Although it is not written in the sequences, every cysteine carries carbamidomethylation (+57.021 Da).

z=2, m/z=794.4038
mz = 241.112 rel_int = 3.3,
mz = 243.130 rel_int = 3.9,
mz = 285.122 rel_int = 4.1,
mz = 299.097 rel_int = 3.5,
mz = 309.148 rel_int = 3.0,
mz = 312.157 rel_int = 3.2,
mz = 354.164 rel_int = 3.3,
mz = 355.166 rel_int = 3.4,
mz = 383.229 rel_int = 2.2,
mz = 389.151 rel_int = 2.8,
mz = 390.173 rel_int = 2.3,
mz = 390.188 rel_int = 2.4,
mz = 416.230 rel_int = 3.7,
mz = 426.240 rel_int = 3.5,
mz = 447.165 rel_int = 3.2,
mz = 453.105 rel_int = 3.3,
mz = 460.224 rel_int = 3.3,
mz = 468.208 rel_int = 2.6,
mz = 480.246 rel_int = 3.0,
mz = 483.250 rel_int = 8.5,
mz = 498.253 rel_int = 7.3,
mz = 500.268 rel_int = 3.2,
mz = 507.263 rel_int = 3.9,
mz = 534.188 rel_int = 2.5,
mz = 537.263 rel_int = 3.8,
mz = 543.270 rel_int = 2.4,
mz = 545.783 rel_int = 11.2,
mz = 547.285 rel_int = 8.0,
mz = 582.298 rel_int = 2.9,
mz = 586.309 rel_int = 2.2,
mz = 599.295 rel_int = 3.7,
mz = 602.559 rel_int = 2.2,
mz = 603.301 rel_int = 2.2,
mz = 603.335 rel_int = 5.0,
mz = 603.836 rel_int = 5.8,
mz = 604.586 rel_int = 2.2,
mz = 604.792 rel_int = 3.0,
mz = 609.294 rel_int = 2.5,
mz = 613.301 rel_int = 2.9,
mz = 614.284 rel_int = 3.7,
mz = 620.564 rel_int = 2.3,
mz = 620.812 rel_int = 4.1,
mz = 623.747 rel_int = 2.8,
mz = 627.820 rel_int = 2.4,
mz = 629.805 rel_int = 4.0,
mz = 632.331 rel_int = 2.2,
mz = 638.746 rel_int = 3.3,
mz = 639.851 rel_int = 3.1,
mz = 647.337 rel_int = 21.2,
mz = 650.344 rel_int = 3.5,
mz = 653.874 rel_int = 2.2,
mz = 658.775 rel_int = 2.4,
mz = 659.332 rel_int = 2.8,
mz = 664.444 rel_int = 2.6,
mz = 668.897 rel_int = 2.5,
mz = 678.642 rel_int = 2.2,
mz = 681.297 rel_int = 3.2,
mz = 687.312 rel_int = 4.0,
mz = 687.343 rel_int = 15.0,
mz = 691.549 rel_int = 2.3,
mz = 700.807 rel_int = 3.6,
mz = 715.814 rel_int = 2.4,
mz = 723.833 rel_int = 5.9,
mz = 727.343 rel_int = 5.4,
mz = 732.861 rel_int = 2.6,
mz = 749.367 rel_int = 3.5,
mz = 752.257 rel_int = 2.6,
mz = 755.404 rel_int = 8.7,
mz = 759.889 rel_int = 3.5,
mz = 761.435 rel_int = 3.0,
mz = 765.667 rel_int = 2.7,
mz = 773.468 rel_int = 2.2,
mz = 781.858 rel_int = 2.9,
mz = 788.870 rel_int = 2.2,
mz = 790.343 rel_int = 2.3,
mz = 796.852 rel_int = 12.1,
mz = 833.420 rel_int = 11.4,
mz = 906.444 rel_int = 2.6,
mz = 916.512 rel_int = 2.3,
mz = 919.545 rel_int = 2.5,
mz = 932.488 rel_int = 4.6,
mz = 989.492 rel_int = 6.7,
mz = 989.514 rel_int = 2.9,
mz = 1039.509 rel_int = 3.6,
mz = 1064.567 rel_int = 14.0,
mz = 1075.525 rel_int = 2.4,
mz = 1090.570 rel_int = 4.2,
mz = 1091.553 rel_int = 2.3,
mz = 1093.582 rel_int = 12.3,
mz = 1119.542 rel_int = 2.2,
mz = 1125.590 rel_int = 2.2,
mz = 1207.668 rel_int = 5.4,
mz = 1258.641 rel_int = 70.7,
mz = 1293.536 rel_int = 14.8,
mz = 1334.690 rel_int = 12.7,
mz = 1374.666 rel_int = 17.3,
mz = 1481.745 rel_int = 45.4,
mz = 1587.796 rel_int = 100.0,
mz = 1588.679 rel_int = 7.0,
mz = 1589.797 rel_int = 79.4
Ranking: {"TIDPATGVWPTHHR": 0.99}
Formula: C71H106N22O20
Monoisotopic mass: 1586.7954 Da
Backbone bonds with an ion: 7 of 13
From protein: Succinate--CoA ligase [ADP-forming] subunit beta (sucC, B8GYZ1)
Species: Caulobacter vibrioides
Cleavage: one end was not made by the enzyme
Stretches of unproven order: T1-I2, P4-A5, P10-R14
What each peak is: 312.16 -> b3-H2O; 426.24 -> internal PATGV; 480.25 -> b5-H2O; 498.25 -> b5; 537.26 -> y9-NH3++; 545.78 -> y9++; 599.30 -> b6; 620.81 -> y11-H2O++; 629.81 -> b12-H2O++; 647.34 -> y5; 687.34 -> y12++; 755.40 -> b8; 833.42 -> y6; 932.49 -> y7; 989.51 -> y8; 1090.57 -> y9; 1258.64 -> y11

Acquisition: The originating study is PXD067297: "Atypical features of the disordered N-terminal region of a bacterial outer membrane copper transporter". The specimen is from Caulobacter vibrioides NA1000. Sample conditions: strain: NA1000; medium: PYE. enzyme=trypsin. Spectrometer: timsTOF Pro.